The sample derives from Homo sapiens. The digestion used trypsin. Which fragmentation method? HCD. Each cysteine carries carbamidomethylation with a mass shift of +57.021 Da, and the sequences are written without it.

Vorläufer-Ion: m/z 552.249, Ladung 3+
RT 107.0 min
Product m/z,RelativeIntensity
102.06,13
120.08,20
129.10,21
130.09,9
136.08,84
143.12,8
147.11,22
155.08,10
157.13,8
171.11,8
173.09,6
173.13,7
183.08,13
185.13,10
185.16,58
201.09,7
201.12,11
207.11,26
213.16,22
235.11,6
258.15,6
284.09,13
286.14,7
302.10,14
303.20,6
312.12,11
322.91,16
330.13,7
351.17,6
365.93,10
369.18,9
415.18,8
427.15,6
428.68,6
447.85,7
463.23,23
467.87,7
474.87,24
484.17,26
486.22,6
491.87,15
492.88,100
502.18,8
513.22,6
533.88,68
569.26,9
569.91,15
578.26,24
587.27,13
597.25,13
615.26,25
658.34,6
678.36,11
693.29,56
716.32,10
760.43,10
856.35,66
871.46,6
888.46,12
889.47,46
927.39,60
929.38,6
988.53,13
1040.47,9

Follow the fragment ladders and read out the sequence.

With m/z 552.249 and charge 3+, the precursor has a neutral mass of 1653.725 Da.

y series, reading in from the C-terminus, initial value water plus a proton (19.018):
y1 147.11: +128.09 = K
y(n) 303.20: +156.09 = possibly R, or G + V
y(n) 463.23: +160.03 = C(+57.02)
y(n) 578.26: +115.03 = D
y(n) 693.29: +115.03 = D
y(n) 856.35: +163.06 = Y
y(n) 927.39: +71.04 = A
y(n) 1040.47: +113.08 = L/I
From the last y ion to the whole peptide (MH+): 614.26 = a gap that this step does not resolve

Reading from the N-terminal end, the b series starts at a proton (1.007):
b2 201.09: +200.08 = possibly A + E
b3 330.13: +129.04 = E
b5 502.18: +172.05 = possibly D + G
b6 615.26: +113.08 = L/I

What the steps support is (200.08 Da)E(172.05 Da)LLAYDDC(156.09 Da)K; they leave the rest open. L stands for leucine or isoleucine, which have the same mass.

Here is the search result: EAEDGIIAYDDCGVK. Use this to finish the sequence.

- EA: calculated 200.080, observed 200.08
- DG: calculated 172.048, observed 172.05
- GV: calculated 156.090, observed 156.09
Calculated mass 1653.719 Da; observed 1653.725 Da.

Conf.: almost certain, 99%
Peaks accounted for: 136.08 [immonium Y]; 856.35 [y7]; 927.39 [y8]; 693.29 [y6]; 207.11 [int AY-CO]; 484.17 [b5-H2O]; 615.26 [b6]; 578.26 [y5]; 463.23 [y4]; 147.11 [y1]; 129.10 [y1-H2O]; 302.10 [int EDG]; 597.25 [b6-H2O]; 102.06 [a1]; 183.08 [b2-H2O]; 587.27 [a6]; 284.09 [int EDG-H2O]; 312.12 [b3-H2O]; 185.13 [int IA]; 130.09 [y1-NH3]; 1040.47 [y9]; 157.13 [int IA-CO]; 415.18 [int EDGI]; 171.11 [int GI]; 502.18 [b5]; 143.12 [int GI-CO]; 201.09 [b2]; 330.13 [b3]; 286.14 [int DGI]; 303.20 [y3]; 427.15 [b4-H2O]; 173.09 [a2]; 428.68 [y7++]; 235.11 [int AY]